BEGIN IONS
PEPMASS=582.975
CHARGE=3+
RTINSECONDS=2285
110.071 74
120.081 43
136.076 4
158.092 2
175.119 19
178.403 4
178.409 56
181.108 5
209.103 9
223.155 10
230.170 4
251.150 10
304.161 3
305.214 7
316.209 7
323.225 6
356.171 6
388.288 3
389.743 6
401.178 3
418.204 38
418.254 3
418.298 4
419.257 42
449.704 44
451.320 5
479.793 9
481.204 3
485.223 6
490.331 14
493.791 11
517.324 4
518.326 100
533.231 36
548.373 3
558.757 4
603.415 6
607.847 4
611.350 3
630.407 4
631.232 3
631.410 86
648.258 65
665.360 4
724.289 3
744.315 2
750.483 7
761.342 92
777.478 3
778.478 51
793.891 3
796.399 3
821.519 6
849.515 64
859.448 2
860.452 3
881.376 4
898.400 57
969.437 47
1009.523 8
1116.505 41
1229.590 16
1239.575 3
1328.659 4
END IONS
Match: (tmtpro)-NVLFAHLDDNER (confidence 99%)
Modified residues: a TMTpro tag on the N-terminus
Theoretical neutral mass: 1745.9021 Da
Protein match: cAMP-dependent protein kinase type I-beta regulatory subunit (PRKAR1B, P31321)
Location: 135-146
Organism: Homo sapiens
Residues the ladder does not order: none
Fragment matches: [(518.326, "b2"), (761.342, "y6"), (631.410, "b3"), (110.071, "immonium H"), (648.258, "y5"), (849.515, "b5"), (898.400, "y7"), (778.478, "b4"), (969.437, "y8"), (449.704, "y7++"), (120.081, "immonium F"), (419.257, "b1"), (1116.505, "y9"), (418.204, "y3"), (533.231, "y4"), (175.119, "y1"), (1229.590, "y10"), (490.331, "a2"), (493.791, "b6++"), (223.155, "int HL-CO"), (251.150, "int HL"), (209.103, "int AH"), (750.483, "a4"), (305.214, "cleaved tag"), (485.223, "y8++"), (821.519, "a5"), (356.171, "int FAH"), (603.415, "a3"), (181.108, "int AH-CO"), (607.847, "b8++"), (1328.659, "y11"), (558.757, "y9++"), (881.376, "y7-NH3"), (665.360, "b9++"), (401.178, "y3-NH3"), (631.232, "y5-NH3"), (481.204, "int HLDD"), (304.161, "y2"), (744.315, "y6-NH3"), (158.092, "y1-NH3")]

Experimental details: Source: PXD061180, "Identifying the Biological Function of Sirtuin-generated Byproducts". The sample under study is from Homo sapiens. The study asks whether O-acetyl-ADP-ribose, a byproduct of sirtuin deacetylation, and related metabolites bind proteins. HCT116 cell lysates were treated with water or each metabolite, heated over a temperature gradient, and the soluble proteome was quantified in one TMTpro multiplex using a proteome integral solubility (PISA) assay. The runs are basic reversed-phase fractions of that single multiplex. Recorded for this sample: strain: HCT116; material: cell lysate; extract: soluble fraction after 48-58 °C heat gradient; multiplexed treatments: water control, O-acetyl-ADP-ribose, ADP-ribose, nicotinamide, NAD, AMP (1 mM each). Digestion protease: trypsin. Setup: Orbitrap Fusion Lumos, HCD.